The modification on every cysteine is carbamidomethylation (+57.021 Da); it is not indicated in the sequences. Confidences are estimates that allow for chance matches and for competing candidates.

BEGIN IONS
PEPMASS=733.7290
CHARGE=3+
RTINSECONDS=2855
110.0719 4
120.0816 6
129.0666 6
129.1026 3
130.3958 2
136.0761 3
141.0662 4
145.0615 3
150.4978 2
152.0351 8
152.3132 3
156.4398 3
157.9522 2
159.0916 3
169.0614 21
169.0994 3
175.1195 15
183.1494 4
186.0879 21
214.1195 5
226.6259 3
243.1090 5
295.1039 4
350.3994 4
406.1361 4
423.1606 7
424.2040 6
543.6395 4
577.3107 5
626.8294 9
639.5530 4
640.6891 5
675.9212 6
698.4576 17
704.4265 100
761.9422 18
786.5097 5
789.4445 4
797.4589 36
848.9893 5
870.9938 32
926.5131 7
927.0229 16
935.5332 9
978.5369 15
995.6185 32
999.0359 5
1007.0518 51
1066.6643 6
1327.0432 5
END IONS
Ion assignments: 175.1195 (y1 +R), 698.4576 (y6), 995.6185 (y9 +PLS), 1066.6643 (y10 +A), 675.9212 (y12^2 +QR), 704.4265 (y13^2 +G), 761.9422 (y14^2 +D), 797.4589 (y15^2 +A), 870.9938 (y16^2 +F), 978.5369 (y18^2 +SQ), 1007.0518 (y19^2 +G), 186.0879 (b2 +GQ), 243.1090 (b3 +G), 926.5131 (y17-NH3^2), 169.0614 (b2-NH3), 145.0615 (int GS), 169.0994 (int AP), 120.0816 (imm F), 927.0229 (y17-NH3^2+i)
Proposed sequence: GQGSQFADGQRAPLSPSLLIR with an M+1 precursor (90%)
Modifications: none; Theoretical neutral mass: 2197.1604 Da; Matched intensity: 75%; Backbone bonds with an ion: 11 of 20; Source protein: Protein phosphatase 1 regulatory subunit 15A (PPP1R15A, O75807); Residues: 129-149; Neutral mass: 2198.165 Da (M+1 peak)

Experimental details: Organism of origin: Homo sapiens. Proteins were digested with trypsin. Fragmentation mode: HCD.